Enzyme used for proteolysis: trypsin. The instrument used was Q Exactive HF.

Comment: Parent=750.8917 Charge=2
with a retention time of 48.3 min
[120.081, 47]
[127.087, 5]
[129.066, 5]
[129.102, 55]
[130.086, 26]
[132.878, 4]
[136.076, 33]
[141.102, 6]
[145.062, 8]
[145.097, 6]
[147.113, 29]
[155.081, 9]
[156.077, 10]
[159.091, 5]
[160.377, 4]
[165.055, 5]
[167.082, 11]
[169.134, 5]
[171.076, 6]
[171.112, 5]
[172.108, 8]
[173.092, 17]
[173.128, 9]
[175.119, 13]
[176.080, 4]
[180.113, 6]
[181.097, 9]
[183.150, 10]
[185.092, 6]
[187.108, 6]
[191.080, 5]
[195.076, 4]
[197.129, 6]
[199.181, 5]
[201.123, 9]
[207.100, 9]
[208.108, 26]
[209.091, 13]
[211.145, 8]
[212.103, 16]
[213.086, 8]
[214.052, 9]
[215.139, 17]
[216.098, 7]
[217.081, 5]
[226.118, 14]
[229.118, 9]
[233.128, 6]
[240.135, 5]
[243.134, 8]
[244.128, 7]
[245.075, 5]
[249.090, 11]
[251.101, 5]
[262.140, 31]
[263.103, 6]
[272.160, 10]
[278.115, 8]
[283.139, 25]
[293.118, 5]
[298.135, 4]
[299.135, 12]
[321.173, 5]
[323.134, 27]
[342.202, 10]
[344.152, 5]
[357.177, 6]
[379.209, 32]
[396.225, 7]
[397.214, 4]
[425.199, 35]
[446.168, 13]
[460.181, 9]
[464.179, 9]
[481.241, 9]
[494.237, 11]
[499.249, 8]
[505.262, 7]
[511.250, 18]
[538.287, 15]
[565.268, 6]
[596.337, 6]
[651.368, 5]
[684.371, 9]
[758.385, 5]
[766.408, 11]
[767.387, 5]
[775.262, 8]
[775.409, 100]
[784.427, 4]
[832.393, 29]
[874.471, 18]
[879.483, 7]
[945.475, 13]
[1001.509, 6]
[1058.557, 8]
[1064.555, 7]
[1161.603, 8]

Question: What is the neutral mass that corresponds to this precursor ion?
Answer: 1499.769 Da, which is the difference m/z − 1.00728 multiplied by 2.

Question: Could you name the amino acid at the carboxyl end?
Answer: Residue: lysine (K).

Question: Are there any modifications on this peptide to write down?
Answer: No, there is none to report.

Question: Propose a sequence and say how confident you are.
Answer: QPNPGQLDIIYDK, probability 0.99

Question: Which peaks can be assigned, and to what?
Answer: 129.102 = y1-H2O | 130.086 = y1-NH3 | 136.076 = Imm-Y | 147.113 = y1 | 208.108 = b2-H2O | 209.091 = b2-NH3 | 226.118 = b2 | 244.128 = y2-H2O | 262.140 = y2 | 283.139 = internal PGQ | 323.134 = b3-NH3 | 342.202 = internal LDI | 357.177 = internal QLD | 396.225 = internal PGQL | 425.199 = y3 | 494.237 = b5 | 505.262 = internal DIIY | 511.250 = internal PGQLD | 538.287 = y4 | 651.368 = y5 | 766.408 = y6 | 832.393 = b8-H2O | 879.483 = y7 | 945.475 = b9-H2O | 1058.557 = b10-H2O | 1064.555 = y9 | 1161.603 = y10

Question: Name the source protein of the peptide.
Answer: Beta-hexosaminidase (IFM46972_05608, A0A8H3NRX0, Aspergillus udagawae), residues 389 to 401; it is shared, with other genes numbering 7.

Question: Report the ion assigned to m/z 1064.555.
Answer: The ion observed at m/z 1064.555 is y9. It represents the last 9 residues (GQLDIIYDK), charge 1+.

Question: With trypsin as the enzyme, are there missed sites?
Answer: No, none.